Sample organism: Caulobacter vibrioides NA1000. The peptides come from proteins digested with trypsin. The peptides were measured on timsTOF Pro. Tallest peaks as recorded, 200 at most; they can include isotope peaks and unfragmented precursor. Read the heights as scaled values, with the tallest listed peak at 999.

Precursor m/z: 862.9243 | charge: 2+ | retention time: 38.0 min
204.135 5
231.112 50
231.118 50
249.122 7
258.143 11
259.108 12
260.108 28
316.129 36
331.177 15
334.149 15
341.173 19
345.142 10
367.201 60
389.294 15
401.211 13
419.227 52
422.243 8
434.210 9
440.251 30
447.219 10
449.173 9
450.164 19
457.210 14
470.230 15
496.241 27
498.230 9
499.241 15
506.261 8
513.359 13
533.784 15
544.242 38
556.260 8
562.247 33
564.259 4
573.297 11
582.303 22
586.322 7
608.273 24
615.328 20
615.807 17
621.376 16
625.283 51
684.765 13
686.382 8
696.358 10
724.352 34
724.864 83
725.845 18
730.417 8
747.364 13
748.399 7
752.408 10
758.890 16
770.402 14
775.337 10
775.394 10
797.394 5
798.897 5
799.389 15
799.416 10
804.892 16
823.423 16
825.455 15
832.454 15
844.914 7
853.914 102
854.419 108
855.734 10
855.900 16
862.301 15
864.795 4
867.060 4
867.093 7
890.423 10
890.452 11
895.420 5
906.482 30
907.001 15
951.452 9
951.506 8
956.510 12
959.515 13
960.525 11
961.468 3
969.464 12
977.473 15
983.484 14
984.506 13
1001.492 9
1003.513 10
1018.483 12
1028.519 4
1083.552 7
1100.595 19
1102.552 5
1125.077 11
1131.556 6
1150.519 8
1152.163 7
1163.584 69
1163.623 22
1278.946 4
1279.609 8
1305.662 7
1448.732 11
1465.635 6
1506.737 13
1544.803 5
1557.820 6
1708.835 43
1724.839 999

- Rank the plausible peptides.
  EFGLDPDKVVEEYGK, confident

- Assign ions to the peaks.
  parent+	1724.839
parent-H2O++ iso1	854.419
parent-H2O++	853.914
y13++	724.864
y10+	1163.584
y3+	367.201
a4+	419.227
y5+	625.283
b5-H2O+	544.242
b3-H2O+	316.129
y6+	724.352
b5+	562.247
int(PDKV)	440.251
y4+	496.241
y10++	582.303
y7+	823.423
b9-H2O+	983.484
b2-H2O+	259.108
y13+	1448.732
y10-H2O++	573.297
y12++	696.358
b4+	447.219
b9+	1001.492
y8+	951.506
a2+	249.122
b10-NH3+	1083.552
y2+	204.135

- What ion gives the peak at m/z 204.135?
  Ion: y2+. m/z: 204.135. Corresponds to the last 2 residues (GK), charge 1+.